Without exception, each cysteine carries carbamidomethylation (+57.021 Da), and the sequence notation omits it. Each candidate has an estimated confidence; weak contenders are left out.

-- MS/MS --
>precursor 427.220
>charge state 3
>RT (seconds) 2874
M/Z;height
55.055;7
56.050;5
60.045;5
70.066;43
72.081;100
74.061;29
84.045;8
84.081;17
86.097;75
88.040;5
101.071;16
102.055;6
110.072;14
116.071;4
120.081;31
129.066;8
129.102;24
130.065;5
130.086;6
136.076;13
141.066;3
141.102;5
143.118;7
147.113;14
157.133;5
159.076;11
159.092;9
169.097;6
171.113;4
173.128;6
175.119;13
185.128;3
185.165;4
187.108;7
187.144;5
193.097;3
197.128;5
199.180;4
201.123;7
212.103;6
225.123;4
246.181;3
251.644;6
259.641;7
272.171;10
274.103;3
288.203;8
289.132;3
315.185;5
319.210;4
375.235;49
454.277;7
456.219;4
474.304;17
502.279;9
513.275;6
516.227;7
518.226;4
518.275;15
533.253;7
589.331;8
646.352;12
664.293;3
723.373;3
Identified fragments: 175.12 y1; 288.20 y2; 375.24 y3; 474.30 y4; 589.33 y5; 646.35 y6; 289.13 b2; 533.25 b4; 516.23 b4-NH3; 141.07 TG-H2O internal; 159.08 TG internal; 169.10 VS-H2O internal; 173.13 SI-CO internal; 187.11 VS internal; 201.12 SI internal; 274.10 TGD internal; 518.23 PFTGD internal; 60.05 immonium S; 70.07 immonium P; 72.08 immonium V; 74.06 immonium T; 84.08 immonium K-NH3; 86.10 immonium L/I; 88.04 immonium D; 120.08 immonium F
Top candidate: KCPFTGDVSIR - 0.99
Mods: only the fixed ones
Chemical formula: C55H90N16O17S
Theoretical neutral mass: 1278.6391 Da
Bonds covered: 8 of 10
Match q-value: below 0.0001
Protein's organism: Cryptococcus neoformans
Order taken from the database: K1-C2, P3-F4

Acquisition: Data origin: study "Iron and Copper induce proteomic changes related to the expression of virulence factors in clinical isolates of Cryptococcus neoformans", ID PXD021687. Taxonomy: Cryptococcus neoformans VNI. Recorded for this sample: strain: clinical isolate 2807 (VNI); material: cytoplasmic protein extract of yeast cells; medium: minimal medium. Protein cleavage by trypsin. MS instrument: Q Exactive HF.